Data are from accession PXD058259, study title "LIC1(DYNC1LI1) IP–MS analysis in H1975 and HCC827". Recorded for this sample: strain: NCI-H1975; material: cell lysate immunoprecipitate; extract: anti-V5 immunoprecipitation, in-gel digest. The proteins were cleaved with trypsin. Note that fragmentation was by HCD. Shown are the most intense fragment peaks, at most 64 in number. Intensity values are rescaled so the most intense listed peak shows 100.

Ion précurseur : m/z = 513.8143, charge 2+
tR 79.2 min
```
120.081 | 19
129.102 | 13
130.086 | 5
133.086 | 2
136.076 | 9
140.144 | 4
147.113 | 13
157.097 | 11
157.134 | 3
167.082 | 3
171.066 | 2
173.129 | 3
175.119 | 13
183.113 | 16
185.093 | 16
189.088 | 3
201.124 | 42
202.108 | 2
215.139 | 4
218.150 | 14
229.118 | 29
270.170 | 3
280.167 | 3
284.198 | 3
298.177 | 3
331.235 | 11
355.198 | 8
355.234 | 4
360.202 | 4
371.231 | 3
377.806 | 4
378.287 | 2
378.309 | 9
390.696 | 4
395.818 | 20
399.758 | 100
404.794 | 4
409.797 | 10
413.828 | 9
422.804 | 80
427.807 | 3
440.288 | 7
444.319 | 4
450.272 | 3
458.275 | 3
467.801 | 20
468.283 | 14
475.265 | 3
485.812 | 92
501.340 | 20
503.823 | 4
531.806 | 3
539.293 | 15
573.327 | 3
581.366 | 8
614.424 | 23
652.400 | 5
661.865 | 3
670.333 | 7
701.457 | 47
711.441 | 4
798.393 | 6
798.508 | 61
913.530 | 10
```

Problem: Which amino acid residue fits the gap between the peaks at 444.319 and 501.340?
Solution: The residue matching the gap of 57.021 is glycine (G), residue mass 57.021.

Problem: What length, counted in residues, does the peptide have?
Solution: Its length is 10 residues.

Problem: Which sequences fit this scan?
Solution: IDPSLGIIAK
Match confidence: 0.99

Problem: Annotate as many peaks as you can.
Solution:
  129.10 y(1)-H2O
  130.09 y(1)-NH3
  147.11 y(1)
  157.10 int PS-CO
  167.08 int PS-H2O
  185.09 int PS
  201.12 a(2)
  218.15 y(2)
  229.12 b(2)
  284.20 int LGI
  298.18 a(3)
  331.24 y(3)
  355.20 int PSLG
  355.23 int GIIA
  371.23 int SLGI
  399.76 y(8)++
  444.32 y(4)
  468.28 int PSLGI
  501.34 y(5)
  581.37 int PSLGII
  614.42 y(6)
  701.46 y(7)
  798.51 y(8)
  913.53 y(9)

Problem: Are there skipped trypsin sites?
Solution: It has none.

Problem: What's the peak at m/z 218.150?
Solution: Ion: y(2). m/z: 218.150. Corresponds to the last 2 residues (AK), charge 1+.

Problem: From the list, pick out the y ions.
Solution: y1, y2, y3, y4, y5, y6, y7, y8 and y9.